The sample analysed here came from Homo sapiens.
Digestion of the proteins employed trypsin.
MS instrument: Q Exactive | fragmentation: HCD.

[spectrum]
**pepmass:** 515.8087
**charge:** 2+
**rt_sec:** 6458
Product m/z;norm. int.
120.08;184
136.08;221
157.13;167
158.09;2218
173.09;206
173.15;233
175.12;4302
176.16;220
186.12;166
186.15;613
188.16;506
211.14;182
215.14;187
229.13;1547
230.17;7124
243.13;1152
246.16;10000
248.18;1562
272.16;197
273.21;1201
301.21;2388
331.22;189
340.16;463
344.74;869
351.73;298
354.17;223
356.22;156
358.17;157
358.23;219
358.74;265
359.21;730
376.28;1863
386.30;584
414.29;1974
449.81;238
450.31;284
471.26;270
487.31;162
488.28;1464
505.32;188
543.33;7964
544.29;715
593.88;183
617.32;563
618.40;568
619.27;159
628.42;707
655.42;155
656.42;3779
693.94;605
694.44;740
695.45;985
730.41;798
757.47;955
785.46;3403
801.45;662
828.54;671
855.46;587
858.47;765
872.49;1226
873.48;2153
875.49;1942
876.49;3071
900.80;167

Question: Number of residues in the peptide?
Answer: 7 residues in total.

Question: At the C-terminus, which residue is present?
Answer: Arginine (R)

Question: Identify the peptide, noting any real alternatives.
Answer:
* [+229.1629]-ALELEAR: secure

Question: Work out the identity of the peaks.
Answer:
y1+: 175.12
y2+: 246.16
y4+: 488.28
y5+: 617.32
y6+: 730.41
b1+: 301.21
b2+: 414.29
b3+: 543.33
b4+: 656.42
b5+: 785.46
y1-NH3+: 158.09
y2-NH3+: 229.13
y3-NH3+: 358.17
y4-NH3+: 471.26
a1+: 273.21
a2+: 386.30
a4+: 628.42
a5+: 757.47
internal LE-CO: 215.14
internal LE: 243.13
internal LEL: 356.22
intact tag: 230.17

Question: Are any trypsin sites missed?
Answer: Zero.

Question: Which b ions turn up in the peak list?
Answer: b1, b2, b3, b4 and b5.

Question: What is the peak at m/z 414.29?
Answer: m/z: 414.29 | Ion: b2+ | Description: the first 2 residues (AL), charge 1+